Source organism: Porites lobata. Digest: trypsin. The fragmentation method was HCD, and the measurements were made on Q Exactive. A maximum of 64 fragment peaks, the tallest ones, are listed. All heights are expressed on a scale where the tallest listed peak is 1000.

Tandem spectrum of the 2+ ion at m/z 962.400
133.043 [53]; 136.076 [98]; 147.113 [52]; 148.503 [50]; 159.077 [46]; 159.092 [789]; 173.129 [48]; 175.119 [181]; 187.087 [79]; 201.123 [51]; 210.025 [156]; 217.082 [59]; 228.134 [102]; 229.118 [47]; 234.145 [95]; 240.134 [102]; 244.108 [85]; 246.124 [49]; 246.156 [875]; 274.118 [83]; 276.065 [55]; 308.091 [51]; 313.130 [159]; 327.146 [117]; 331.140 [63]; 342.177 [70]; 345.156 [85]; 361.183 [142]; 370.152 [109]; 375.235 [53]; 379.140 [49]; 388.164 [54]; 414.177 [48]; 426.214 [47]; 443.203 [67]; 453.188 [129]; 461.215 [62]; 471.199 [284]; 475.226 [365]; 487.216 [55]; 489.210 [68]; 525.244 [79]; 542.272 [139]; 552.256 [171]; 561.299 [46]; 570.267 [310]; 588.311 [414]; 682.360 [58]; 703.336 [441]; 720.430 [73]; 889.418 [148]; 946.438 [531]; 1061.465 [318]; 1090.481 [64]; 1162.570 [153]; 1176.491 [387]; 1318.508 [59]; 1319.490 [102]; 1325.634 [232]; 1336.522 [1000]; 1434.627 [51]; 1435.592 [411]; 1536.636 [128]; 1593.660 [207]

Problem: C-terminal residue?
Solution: R, arginine.

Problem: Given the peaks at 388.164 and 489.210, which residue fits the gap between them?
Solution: The gap amounts to 101.046; the matching residue is threonine (T) at residue mass 101.048.

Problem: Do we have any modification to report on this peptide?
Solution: Yes, as follows: carbamidomethylation on C7.

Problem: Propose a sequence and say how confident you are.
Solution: GSWGTVC[Carbamidomethyl]DDGWDINDAR 0.99

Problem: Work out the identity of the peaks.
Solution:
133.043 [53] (immonium C(cam)); 136.076 [98] (?); 147.113 [52] (?); 148.503 [50] (?); 159.077 [46] (int(GT)); 159.092 [789] (immonium W); 173.129 [48] (int(TV-CO)); 175.119 [181] (y1); 187.087 [79] (?); 201.123 [51] (int(TV)); 210.025 [156] (?); 217.082 [59] (?); 228.134 [102] (int(IN)); 229.118 [47] (int(DI)); 234.145 [95] (?); 240.134 [102] (?); 244.108 [85] (int(WG)); 246.124 [49] (int(SW-CO)); 246.156 [875] (y2); 274.118 [83] (int(SW)); 276.065 [55] (int(C[Carbamidomethyl]D)); 308.091 [51] (?); 313.130 [159] (b3-H2O); 327.146 [117] (int(WGT-H2O)); 331.140 [63] (b3); 342.177 [70] (?); 345.156 [85] (int(WGT)); 361.183 [142] (y3); 370.152 [109] (b4-H2O); 375.235 [53] (?); 379.140 [49] (?); 388.164 [54] (b4); 414.177 [48] (?); 426.214 [47] (?); 443.203 [67] (?); 453.188 [129] (?); 461.215 [62] (a5); 471.199 [284] (b5-H2O); 475.226 [365] (y4); 487.216 [55] (?); 489.210 [68] (b5); 525.244 [79] (?); 542.272 [139] (?); 552.256 [171] (?); 561.299 [46] (?); 570.267 [310] (b6-H2O); 588.311 [414] (y5); 682.360 [58] (?); 703.336 [441] (y6); 720.430 [73] (?); 889.418 [148] (y7); 946.438 [531] (y8); 1061.465 [318] (y9); 1090.481 [64] (?); 1162.570 [153] (?); 1176.491 [387] (y10); 1318.508 [59] (y11-H2O); 1319.490 [102] (y11-NH3); 1325.634 [232] (?); 1336.522 [1000] (y11); 1434.627 [51] (?); 1435.592 [411] (y12); 1536.636 [128] (y13); 1593.660 [207] (y14)